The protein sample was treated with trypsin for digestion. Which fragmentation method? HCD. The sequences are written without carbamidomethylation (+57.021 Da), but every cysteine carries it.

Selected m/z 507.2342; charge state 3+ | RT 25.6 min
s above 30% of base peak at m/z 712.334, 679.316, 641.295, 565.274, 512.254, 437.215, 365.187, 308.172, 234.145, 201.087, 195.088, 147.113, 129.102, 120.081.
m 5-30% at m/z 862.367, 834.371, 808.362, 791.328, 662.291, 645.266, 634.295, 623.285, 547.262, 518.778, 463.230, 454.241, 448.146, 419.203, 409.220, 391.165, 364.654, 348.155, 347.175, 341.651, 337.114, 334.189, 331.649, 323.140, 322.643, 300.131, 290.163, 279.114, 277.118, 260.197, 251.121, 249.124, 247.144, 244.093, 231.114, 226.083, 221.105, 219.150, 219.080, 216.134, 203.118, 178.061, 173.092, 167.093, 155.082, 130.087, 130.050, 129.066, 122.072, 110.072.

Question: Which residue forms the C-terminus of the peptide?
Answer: Lysine, symbol K.

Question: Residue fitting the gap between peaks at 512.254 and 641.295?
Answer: Measured gap 129.041 versus residue mass 129.043: a match to glutamate (E).

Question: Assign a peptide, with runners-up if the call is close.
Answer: GHLEQNEAEFMSK (0.99)

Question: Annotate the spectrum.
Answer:
m/z 110.072: imm. H
m/z 120.081: imm. F
m/z 129.102: y1-18
m/z 130.087: y1-17
m/z 147.113: y1
m/z 167.093: a2
m/z 173.092: internal-EA-28
m/z 195.088: b2
m/z 201.087: internal-EA
m/z 216.134: y2-18
m/z 219.080: internal-MS
m/z 226.083: internal-NE-18
m/z 234.145: y2
m/z 244.093: internal-NE
m/z 249.124: internal-EF-28
m/z 251.121: internal-FM-28
m/z 277.118: internal-EF
m/z 279.114: internal-FM
m/z 290.163: b3-18
m/z 308.172: b3
m/z 331.649: b6-17^2
m/z 347.175: y3-18
m/z 348.155: y3-17
m/z 365.187: y3
m/z 409.220: a4
m/z 419.203: b4-18
m/z 437.215: b4
m/z 512.254: y4
m/z 547.262: b5-18
m/z 565.274: b5
m/z 623.285: y5-18
m/z 641.295: y5
m/z 662.291: b6-17
m/z 679.316: b6
m/z 712.334: y6
m/z 791.328: b7-17
m/z 808.362: b7
m/z 862.367: b8-17

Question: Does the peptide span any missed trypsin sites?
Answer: No missed cleavages.

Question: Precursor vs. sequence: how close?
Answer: Theoretical m/z 507.2330; mass error +2.3 ppm.

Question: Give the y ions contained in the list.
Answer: y1, y2, y3, y4, y5 and y6.

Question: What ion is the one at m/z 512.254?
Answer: Ion: y4. m/z: 512.254. Corresponds to the last 4 residues (FMSK), charge 1+.